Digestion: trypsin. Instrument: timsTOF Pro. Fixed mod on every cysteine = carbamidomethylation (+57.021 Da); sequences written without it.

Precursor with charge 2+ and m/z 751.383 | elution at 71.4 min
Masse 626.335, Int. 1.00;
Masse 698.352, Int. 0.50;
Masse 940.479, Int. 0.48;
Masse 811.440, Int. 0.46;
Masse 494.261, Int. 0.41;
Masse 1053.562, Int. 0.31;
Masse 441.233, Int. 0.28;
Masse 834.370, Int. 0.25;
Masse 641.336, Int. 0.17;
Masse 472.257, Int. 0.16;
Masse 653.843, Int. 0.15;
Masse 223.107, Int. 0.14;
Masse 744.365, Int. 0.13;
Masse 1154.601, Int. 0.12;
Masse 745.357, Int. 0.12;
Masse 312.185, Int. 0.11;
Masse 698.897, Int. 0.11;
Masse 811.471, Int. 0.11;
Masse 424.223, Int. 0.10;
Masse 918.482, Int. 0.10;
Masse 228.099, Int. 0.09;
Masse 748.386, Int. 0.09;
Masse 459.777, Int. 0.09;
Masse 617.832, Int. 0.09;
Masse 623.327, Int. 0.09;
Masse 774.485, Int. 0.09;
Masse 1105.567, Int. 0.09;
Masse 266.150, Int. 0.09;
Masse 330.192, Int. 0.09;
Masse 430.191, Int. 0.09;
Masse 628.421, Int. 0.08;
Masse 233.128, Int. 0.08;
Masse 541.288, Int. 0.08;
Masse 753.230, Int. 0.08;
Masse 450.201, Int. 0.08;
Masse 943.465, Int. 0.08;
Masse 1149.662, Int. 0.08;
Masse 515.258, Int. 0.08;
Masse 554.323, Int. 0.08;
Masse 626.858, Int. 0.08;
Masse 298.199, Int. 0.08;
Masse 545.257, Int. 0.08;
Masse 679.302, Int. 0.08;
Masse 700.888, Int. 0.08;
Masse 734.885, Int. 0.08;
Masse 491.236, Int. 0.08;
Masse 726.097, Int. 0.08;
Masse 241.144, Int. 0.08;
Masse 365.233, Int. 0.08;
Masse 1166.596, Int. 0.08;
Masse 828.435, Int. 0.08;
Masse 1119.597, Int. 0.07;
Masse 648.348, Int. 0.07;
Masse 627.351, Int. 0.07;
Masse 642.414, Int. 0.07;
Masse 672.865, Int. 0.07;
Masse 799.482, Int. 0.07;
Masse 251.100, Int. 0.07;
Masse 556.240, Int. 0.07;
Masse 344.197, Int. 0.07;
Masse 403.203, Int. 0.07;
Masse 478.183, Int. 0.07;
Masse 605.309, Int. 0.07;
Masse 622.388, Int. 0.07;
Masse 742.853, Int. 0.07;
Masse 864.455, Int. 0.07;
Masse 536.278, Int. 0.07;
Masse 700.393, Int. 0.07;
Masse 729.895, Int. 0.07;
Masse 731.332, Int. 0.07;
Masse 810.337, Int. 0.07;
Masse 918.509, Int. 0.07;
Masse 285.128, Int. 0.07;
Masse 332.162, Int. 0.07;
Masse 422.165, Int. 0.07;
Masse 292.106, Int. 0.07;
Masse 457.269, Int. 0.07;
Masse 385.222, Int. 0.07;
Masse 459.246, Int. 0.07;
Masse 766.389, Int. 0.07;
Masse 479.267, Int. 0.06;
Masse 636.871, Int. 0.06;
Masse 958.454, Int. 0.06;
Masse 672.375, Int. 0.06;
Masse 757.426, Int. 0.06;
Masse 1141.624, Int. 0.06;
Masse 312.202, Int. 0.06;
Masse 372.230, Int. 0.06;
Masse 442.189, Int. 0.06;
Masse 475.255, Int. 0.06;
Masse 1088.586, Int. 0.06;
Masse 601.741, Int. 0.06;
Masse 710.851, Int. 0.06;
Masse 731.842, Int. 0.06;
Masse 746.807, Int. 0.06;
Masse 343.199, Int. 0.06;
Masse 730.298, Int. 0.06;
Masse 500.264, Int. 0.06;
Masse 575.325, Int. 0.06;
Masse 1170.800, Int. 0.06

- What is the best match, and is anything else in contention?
  - SYPTIELGFPSYK (99%)

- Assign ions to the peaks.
  y4+ = 494.261; y5+ = 641.336; y6+ = 698.352; y7+ = 811.440; y8+ = 940.479; y9+ = 1053.562; y10+ = 1154.601; y11++ = 626.335; b2+ = 251.100; b10+ = 1105.567; y5-H2O+ = 623.327; y11-NH3++ = 617.832; a2+ = 223.107; int(FPS) = 332.162; int(PTIE) = 441.233; int(TIEL) = 457.269; int(YPTI) = 475.255; int(PTIEL) = 554.323

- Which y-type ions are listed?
  y4, y5, y6, y7, y8, y9, y10 and y11.

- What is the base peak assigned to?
  The peak at m/z 626.335 is y11++: the last 11 residues (PTIELGFPSYK), charge 2+.